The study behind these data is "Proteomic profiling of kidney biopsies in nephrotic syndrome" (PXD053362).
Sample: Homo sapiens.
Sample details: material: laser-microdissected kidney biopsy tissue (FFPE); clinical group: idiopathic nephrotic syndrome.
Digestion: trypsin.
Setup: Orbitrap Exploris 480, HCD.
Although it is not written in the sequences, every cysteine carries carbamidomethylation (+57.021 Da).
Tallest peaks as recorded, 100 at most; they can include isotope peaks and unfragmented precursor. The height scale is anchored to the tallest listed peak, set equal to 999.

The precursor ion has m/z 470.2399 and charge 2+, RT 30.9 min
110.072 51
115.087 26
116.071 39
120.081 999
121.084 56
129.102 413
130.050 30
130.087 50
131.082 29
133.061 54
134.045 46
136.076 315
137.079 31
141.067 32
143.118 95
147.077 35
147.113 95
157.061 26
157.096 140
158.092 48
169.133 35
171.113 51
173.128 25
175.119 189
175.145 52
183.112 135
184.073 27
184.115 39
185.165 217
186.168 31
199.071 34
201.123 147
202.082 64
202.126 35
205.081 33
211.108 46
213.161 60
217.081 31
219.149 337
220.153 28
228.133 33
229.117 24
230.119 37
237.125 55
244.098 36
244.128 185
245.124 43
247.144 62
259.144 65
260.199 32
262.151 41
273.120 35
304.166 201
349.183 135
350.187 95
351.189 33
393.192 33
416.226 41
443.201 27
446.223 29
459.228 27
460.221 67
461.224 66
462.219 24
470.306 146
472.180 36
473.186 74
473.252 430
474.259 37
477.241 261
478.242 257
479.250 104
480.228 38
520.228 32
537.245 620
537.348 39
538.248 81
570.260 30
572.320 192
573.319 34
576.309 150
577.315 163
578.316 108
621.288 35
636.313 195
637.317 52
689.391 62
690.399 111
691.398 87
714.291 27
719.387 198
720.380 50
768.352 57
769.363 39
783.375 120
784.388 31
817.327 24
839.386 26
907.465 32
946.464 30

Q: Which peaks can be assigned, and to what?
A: y1 +R = 175.119, y3 +AM(+15.99) = 393.192, y4 +S = 480.228, y5 +G = 537.245, y6 +V = 636.313, y7 +F = 783.375, b2 +GV = 157.096, b3 +F = 304.166, y1-NH3 = 158.092, y4-CH4SO = 416.226, y4-H2O = 462.219, y7-CH4SO = 719.387, a2 = 129.102, internal VGS = 244.128, imm. F = 120.081, imm. F 13C = 121.084, y5 13C = 538.248, y6 13C = 637.317

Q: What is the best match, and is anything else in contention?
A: GVFVGSAM(+15.99)R [0.99]

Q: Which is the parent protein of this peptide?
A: Phosphoenolpyruvate carboxykinase [GTP], mitochondrial (PCK2, Q16822), residues 471 to 479.

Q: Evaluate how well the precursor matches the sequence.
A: Computed m/z 470.2395, giving +0.9 ppm error.